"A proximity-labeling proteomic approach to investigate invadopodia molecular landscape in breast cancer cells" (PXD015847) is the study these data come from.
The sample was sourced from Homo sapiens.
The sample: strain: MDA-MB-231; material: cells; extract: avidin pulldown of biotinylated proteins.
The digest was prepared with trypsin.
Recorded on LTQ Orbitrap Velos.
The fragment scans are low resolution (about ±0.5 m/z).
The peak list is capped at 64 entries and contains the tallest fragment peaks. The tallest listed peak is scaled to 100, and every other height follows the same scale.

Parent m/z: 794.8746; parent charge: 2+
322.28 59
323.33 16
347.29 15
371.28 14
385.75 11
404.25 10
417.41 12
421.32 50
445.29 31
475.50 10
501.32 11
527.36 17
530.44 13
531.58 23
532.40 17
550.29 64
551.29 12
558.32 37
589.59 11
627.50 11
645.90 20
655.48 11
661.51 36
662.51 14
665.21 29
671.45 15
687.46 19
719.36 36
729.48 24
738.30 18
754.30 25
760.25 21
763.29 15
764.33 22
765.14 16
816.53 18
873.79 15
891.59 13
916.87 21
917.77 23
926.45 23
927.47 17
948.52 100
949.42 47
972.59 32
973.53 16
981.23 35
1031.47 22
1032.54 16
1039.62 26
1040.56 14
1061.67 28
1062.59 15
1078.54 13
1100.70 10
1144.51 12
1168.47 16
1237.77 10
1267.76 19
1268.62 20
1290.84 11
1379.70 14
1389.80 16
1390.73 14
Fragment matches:
764.33 → y6
1039.62 → y8 +FQ
1267.76 → y10 +LD
322.28 → b3 +SSF
550.29 → b5 +LD
1078.54 → b9-NH3
551.29 → b5 13C
1040.56 → y8 13C
Call: SSFLDFQRNSMEK (strong)
Modifications: none
Intensity explained: 16%
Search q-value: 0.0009
From protein: Lebercilin (LCA5, Q86VQ0)
Position in protein: 574-586
Organism: Homo sapiens